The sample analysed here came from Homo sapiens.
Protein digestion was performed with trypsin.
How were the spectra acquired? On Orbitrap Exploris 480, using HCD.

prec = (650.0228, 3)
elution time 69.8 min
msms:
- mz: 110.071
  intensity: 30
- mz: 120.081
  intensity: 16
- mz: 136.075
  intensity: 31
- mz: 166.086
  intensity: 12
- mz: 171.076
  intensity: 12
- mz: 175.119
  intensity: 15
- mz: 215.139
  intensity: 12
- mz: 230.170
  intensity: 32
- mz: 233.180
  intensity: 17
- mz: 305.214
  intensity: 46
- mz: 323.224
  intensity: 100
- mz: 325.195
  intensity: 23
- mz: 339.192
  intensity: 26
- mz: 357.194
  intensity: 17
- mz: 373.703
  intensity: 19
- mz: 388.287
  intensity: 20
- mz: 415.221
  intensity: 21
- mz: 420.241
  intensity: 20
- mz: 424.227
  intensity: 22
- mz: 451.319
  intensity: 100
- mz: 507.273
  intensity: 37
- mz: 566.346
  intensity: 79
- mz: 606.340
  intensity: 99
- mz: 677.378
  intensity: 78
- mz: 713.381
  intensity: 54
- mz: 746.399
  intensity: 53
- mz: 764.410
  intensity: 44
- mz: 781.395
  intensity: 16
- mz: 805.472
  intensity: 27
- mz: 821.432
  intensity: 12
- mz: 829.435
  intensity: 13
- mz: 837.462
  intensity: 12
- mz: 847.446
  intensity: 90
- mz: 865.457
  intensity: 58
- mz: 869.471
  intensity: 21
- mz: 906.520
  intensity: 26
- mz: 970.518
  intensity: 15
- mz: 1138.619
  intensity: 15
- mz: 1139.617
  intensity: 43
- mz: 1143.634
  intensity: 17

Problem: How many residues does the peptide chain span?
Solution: A total of 13 residues.

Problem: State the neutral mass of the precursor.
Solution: Multiplying (m/z − 1.00728) by 3 gives a neutral mass of 1947.047 Da.

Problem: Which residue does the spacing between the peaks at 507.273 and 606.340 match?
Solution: A difference of 99.067 is observed; it matches valine (V), residue mass 99.068.

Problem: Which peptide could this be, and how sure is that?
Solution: (tmtpro)-DSVASTITGVM(ox)DK(tmtpro) [0.99]

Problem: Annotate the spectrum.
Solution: y1 451.319; y2 566.346; y3 713.381; y3^2 357.194; y5 869.471; y6 970.518; b1 420.241; b2 507.273; b3 606.340; b4 677.378; b5 764.410; b6 865.457; y3-CH4SO^2 325.195; y5-CH4SO 805.472; y6-CH4SO 906.520; b5-H2O 746.399; b6-H2O 847.446; a6 837.462; int. TI 215.139; cleaved tag 305.214